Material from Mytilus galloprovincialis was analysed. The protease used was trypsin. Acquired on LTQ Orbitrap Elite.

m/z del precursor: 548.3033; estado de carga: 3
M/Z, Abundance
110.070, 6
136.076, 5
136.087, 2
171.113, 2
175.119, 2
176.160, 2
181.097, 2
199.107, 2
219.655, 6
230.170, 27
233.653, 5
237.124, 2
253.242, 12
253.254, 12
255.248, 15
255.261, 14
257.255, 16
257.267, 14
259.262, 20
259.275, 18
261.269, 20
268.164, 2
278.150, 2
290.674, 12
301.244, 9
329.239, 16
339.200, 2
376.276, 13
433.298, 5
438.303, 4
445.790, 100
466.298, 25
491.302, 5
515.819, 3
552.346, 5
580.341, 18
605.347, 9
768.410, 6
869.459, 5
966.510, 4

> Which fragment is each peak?
y1+ +K[TMT6plex]: 376.276
y2+ +D: 491.302
y3+ +N: 605.347
y4+ +Y: 768.410
y5+ +T: 869.459
y6+ +P: 966.510
b1+ +[TMT6plex]-V: 329.239
b2+ +H: 466.298
b2++: 233.653
b3+ +N: 580.341
b3++: 290.674
b4++ +P: 339.200
a1+: 301.244
a2+: 438.303
a3+: 552.346
imm. H: 110.070
imm. Y: 136.076
whole tag: 230.170

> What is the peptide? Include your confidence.
[TMT6plex]-VHNPPTYNDK[TMT6plex]
Reliability: secure, 99%

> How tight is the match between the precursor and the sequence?
Since the calculated m/z is 548.3033, the error works out to 0.0 ppm.

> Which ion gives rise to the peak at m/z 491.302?
m/z 491.302 = y2+; the last 2 residues (DK), charge 1+.

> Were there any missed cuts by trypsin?
No site was missed.

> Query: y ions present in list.
y1, y2, y3, y4, y5 and y6.